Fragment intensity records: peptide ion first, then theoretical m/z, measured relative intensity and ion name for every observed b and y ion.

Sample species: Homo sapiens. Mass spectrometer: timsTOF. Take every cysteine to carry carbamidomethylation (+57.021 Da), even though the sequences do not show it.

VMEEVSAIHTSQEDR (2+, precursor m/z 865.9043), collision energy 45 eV
489.201 71 b4
547.247 20 y4
588.270 33 b5
634.279 43 y5
675.302 18 b6
735.327 52 y6
746.339 46 b7
859.423 27 b8
872.386 100 y7
985.470 40 y8
996.482 38 b9
1056.507 7 y9
1143.539 60 y10
1242.607 58 y11
1371.650 19 y12

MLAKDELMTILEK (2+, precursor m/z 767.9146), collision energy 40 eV
316.169 56 b3
389.239 79 y3
444.264 48 b4
502.324 46 y4
559.291 100 b5
603.371 67 y5
688.333 19 b6
734.412 70 y6
801.417 20 b7
976.538 35 y8
1033.506 26 b9
1091.565 55 y9
1219.660 9 y10
1259.674 21 b11
1290.697 46 y11

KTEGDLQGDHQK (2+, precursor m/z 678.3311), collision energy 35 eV
412.230 85 y3
531.241 51 b5
584.279 100 y5
644.325 73 b6
940.448 38 y8
944.432 12 b9
997.470 48 y9
1126.512 26 y10
1227.560 77 y11

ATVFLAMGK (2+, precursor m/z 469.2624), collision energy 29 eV
335.175 84 y3
406.212 25 y4
519.296 100 y5
666.364 39 y6
765.433 60 y7
866.480 68 y8

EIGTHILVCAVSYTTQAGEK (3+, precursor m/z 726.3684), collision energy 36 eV
333.177 60 y3
382.719 92 b7++
404.214 64 y4
432.253 58 b8++
532.273 39 y5
538.262 8 b5
547.787 69 b10++
577.788 48 y11++
597.321 100 b11++
633.320 83 y6
651.346 62 b6
734.368 53 y7
763.880 24 y14++
820.422 32 y15++
863.499 57 b8
897.431 55 y8
967.986 37 y18++
984.463 73 y9
1023.529 67 b9
1024.528 71 y19++
1083.532 37 y10
1094.566 20 b10
1154.569 43 y11

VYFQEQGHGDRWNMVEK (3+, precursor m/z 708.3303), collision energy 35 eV
481.747 53 y7++
539.261 42 y8++
659.302 100 b11++
667.309 13 b5
806.387 41 y6
930.926 69 y15++
988.939 32 b16++
989.448 54 b8